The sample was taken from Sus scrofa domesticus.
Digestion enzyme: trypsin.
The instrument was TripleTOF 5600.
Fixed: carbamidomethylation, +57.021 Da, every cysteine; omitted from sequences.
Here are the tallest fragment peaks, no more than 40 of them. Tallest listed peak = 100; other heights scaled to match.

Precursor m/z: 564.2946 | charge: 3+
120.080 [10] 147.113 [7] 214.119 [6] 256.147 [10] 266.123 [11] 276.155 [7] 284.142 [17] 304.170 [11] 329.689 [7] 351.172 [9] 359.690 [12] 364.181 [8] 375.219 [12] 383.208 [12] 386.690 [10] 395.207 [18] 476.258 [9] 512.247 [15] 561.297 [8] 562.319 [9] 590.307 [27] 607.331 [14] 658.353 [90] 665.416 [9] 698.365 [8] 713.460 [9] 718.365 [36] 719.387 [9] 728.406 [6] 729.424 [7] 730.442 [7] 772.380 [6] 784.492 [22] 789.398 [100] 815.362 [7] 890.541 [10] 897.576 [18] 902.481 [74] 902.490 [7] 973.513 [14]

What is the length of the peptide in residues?
The peptide has 15 residues.

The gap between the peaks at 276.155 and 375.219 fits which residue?
The peaks are 99.064 apart, matching valine (V) with residue mass 99.068.

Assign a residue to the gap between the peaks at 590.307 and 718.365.
The spacing comes out at 128.058. That corresponds to glutamine (Q), residue mass 128.059.

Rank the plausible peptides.
AGHPLNQALMPWVEK
Confidence: 0.99
Next best: -

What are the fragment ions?
789.398 -> b8 | 658.353 -> y5 | 902.481 -> b9 | 718.365 -> b7 | 590.307 -> b6 | 395.207 -> b8^2 | 512.247 -> internal-PWVE | 973.513 -> y8 | 375.219 -> y3 | 383.208 -> internal-PWV | 359.690 -> b7^2 | 266.123 -> b3 | 386.690 -> b8-17^2 | 351.172 -> b7-17^2 | 476.258 -> b5 | 561.297 -> y4 | 147.113 -> y1 | 276.155 -> y2 | 772.380 -> b8-17

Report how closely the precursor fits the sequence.
Error -2.4 ppm vs. calculated m/z 564.2960.

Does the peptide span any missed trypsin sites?
No site was missed.

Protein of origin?
Y-linked serine-like protease (PRSSLY, A0A481WVD4), residues 1647 to 1661; the same sequence is also encoded elsewhere (other genes: 2).

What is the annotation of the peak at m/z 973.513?
m/z 973.513 is y8: the last 8 residues (ALMPWVEK), charge 1+.